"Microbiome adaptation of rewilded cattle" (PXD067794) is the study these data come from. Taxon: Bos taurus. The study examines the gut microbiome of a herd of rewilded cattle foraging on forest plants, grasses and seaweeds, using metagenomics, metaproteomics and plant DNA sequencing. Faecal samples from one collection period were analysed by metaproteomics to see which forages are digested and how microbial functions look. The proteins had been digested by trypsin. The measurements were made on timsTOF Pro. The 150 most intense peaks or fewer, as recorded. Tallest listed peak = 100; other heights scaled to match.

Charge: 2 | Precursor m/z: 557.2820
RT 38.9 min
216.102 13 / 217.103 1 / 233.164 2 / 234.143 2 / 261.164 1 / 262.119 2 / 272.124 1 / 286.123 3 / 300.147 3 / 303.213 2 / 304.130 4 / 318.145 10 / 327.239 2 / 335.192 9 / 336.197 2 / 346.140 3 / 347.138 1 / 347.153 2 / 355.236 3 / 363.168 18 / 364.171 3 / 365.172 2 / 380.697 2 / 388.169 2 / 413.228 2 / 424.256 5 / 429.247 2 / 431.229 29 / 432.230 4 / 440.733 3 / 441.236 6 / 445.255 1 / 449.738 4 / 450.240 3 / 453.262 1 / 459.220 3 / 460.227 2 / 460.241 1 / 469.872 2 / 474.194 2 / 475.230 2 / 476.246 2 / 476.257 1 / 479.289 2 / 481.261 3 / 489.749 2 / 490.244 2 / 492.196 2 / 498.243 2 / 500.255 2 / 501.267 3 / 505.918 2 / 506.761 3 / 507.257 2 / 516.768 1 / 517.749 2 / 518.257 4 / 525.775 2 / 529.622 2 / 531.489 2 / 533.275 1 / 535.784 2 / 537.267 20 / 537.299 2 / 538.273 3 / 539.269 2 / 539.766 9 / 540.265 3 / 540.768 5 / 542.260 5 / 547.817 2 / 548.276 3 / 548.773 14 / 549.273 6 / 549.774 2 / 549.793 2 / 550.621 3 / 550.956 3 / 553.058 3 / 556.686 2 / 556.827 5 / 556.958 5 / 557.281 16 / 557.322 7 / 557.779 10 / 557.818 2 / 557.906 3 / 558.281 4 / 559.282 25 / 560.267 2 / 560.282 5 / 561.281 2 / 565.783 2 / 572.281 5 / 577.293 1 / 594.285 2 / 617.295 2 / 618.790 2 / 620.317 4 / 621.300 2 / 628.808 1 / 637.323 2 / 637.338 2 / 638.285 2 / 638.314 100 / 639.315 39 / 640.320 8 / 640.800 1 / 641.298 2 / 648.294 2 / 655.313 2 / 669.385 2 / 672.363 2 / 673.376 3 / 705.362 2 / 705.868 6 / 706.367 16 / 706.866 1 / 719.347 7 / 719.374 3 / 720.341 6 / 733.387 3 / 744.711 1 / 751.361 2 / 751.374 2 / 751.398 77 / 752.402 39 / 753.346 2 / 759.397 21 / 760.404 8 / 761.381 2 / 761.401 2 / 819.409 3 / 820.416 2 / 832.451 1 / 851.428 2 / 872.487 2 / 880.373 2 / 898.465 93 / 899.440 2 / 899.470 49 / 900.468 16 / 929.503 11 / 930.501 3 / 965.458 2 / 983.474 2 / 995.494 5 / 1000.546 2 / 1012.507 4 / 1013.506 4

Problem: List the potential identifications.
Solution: TNFLTW[Oxidation]TSK 0.90

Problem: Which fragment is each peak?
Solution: 638.314: y5; 898.465: y7; 751.398: y6; 899.470: y7 iso1; 639.315: y5 iso1; 752.402: y6 iso1; 559.282: b5-H2O; 537.267: y4; 363.168: b3; 900.468: y7 iso2; 557.281: p(2+); 548.773: p-NH3(2+); 216.102: b2; 557.779: p(2+) iso1; 335.192: y3; 640.320: y5 iso2; 549.273: p-NH3(2+) iso1; 995.494: y8-NH3; 560.282: b5-H2O iso1; 1012.507: y8; 558.281: p(2+) iso2; 518.257: internal LTW[Oxidation]T; 449.738: y7(2+); 304.130: internal TW[Oxidation]; 1013.506: y8 iso1; 538.273: y4 iso1; 440.733: y7-H2O(2+); 506.761: y8(2+); 548.276: p-H2O(2+); 364.171: b3 iso1; 450.240: y7(2+) iso1; 346.140: b3-NH3; 733.387: y6-H2O; 459.220: b4-NH3; 234.143: y2; 560.267: b5-NH3; 507.257: y8(2+) iso1; 476.246: b4; 561.281: b5-H2O iso2; 336.197: y3 iso1; 498.243: y8-NH3(2+); 262.119: internal NF; 549.774: p-NH3(2+) iso2; 577.293: b5; 217.103: b2 iso1

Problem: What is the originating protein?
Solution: Regenerating islet-derived family, member 4 (REG4, Q3ZCG9), residues 136 to 144.

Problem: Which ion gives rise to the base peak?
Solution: m/z: 638.314 | Ion: y5 | Description: the last 5 residues (TWTSK), charge 1+

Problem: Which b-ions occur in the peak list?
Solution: b2, b3, b4 and b5.

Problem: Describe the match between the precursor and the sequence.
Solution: A theoretical m/z of 557.2824 puts the error at -0.7 ppm.